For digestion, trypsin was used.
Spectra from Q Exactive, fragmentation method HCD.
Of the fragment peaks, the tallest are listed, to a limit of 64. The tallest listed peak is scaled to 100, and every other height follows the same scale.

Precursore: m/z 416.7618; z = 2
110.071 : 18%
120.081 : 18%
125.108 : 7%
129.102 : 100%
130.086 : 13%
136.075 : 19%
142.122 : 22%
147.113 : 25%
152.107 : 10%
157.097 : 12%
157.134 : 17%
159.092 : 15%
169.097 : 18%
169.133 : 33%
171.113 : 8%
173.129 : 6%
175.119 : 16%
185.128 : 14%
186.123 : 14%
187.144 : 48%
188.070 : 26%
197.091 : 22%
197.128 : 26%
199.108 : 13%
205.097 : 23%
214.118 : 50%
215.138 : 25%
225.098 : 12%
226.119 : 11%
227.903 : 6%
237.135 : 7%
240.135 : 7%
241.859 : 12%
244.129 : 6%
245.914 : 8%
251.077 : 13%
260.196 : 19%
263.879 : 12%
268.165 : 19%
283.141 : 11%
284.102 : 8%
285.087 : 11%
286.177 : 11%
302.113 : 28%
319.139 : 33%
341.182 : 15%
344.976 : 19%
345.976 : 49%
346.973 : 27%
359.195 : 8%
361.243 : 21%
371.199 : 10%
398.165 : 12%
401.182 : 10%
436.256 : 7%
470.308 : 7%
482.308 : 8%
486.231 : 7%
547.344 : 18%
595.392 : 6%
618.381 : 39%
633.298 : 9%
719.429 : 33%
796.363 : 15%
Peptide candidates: {"ITASVTLK": "50%", "LTASVTLK": "50%"}
These differ only by I and L, which have the same mass.
Labelled peaks for the first candidate: 147.11 = y1 | 260.20 = y2 | 361.24 = y3 | 547.34 = y5 | 618.38 = y6 | 719.43 = y7 | 215.14 = b2 | 286.18 = b3 | 129.10 = y1-H2O | 130.09 = y1-NH3 | 197.13 = b2-H2O | 268.17 = b3-H2O | 187.14 = a2 | 359.20 = int. TASV